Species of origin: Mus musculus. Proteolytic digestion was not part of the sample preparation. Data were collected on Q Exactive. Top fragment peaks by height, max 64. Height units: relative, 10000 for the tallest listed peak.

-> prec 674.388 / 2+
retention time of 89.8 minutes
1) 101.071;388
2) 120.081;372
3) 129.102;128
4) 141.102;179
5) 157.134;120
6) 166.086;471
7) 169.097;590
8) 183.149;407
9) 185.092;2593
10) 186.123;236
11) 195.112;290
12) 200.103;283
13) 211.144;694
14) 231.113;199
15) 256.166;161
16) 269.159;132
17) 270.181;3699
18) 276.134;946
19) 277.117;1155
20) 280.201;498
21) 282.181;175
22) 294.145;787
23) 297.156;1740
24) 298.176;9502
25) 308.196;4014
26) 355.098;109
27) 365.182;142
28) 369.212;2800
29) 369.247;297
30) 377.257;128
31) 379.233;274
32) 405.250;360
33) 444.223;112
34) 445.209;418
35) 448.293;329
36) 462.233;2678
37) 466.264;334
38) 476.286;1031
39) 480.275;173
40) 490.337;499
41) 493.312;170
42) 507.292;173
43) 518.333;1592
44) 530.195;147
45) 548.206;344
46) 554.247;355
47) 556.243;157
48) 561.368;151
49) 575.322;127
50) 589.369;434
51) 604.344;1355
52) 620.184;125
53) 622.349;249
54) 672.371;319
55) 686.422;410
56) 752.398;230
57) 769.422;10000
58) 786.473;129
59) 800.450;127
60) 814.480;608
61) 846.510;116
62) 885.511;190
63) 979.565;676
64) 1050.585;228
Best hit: [Acetyl]-AALAPLPPLPAQF
Reliability: near certain, 99%
PTMs: acetylation on the N-terminus; Chemical formula: C66H102N14O16; Monoisotopic mass: 1346.7598 Da; Explained intensity: 89%; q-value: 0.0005; Protein: Vacuolar protein sorting-associated protein VTA1 homolog (Vta1, Q9CR26); Location: 2-14; Taxon: Mus musculus; Order not fixed by the main ion series: A1-A2
Annotation:
  101.071 immonium Q
  120.081 immonium F
  141.102 int(AP-CO)
  166.086 y1+
  169.097 int(AP)
  183.149 int(PL-CO)
  185.092 b2+
  195.112 int(PP)
  200.103 int(AQ)
  211.144 int(PL)
  256.166 int(ALA)
  270.181 a3+
  276.134 y2-H2O+
  277.117 y2-NH3+
  282.181 int(LAP)
  294.145 y2+
  297.156 int(PAQ)
  298.176 b3+
  308.196 int(PLP)
  365.182 y3+
  369.212 b4+
  379.233 int(APLP)
  405.250 int(PLPP)
  444.223 y4-H2O+
  445.209 y4-NH3+
  462.233 y4+
  466.264 b5+
  476.286 int(PPLPA)
  507.292 int(PLPAQ)
  518.333 int(PLPPL)
  575.322 y5+
  604.344 int(PPLPAQ)
  672.371 y6+
  752.398 y7-NH3+
  769.422 y7+
  979.565 y9+
  1050.585 y10+